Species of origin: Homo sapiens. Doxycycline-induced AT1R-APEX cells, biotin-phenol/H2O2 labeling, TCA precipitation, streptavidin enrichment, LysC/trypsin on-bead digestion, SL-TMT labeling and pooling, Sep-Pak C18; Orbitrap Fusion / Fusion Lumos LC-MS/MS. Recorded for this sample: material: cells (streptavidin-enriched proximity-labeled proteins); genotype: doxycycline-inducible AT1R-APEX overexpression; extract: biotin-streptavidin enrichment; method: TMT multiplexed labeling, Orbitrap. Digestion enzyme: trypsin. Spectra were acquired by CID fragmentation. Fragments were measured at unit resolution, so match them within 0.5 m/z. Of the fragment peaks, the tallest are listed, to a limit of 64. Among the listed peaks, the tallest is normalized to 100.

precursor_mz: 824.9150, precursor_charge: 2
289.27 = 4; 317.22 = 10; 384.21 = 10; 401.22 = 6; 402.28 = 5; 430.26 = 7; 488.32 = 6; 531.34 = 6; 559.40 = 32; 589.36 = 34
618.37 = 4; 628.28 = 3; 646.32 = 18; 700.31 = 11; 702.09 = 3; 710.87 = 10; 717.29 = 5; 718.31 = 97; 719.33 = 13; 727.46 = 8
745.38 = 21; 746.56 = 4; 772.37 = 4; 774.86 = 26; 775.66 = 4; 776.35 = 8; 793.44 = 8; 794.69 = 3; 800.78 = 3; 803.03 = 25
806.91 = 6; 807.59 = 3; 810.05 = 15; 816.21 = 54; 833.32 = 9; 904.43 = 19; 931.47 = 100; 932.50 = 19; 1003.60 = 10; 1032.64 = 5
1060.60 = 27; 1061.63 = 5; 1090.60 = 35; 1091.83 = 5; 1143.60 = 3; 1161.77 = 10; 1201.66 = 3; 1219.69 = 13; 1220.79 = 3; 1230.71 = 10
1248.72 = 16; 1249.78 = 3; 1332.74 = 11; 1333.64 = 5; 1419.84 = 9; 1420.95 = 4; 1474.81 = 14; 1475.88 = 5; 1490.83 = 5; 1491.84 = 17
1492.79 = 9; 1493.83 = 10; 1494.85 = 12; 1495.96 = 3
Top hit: (+229.16)-SLESVADETSPER
Probability correct: 0.99
Modifications: a TMT 6/10/11-plex tag on the N-terminus | Calculated monoisotopic mass: 1647.8154 Da | Precursor error: -0.0 ppm | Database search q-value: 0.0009 | Protein's organism: Homo sapiens | Peptide ends: one end was not made by the enzyme | Stretches of unproven order: P11-E12
Explained peaks: [(401.22, "y(3)"), (488.32, "y(4)"), (589.36, "y(5)"), (718.31, "y(6)"), (833.32, "y(7)"), (904.43, "y(8)"), (1003.60, "y(9)"), (1090.60, "y(10)"), (1219.69, "y(11)"), (1332.74, "y(12)"), (317.22, "b(1)"), (430.26, "b(2)"), (559.40, "b(3)"), (646.32, "b(4)"), (745.38, "b(5)"), (931.47, "b(7)"), (1060.60, "b(8)"), (1161.77, "b(9)"), (1248.72, "b(10)"), (1474.81, "b(12)"), (384.21, "y(3)-17"), (700.31, "y(6)-18"), (1201.66, "y(11)-18"), (628.28, "b(4)-18"), (727.46, "b(5)-18"), (1143.60, "b(9)-18"), (1230.71, "b(10)-18"), (289.27, "a(1)"), (531.34, "a(3)"), (618.37, "a(4)"), (1032.64, "a(8)"), (816.21, "parent-18(2+)"), (719.33, "y(6) M+1"), (746.56, "b(5) M+1"), (932.50, "b(7) M+1"), (1061.63, "b(8) M+1"), (1220.79, "y(11) M+1"), (1249.78, "b(10) M+1"), (1333.64, "y(12) M+1"), (1475.88, "b(12) M+1")]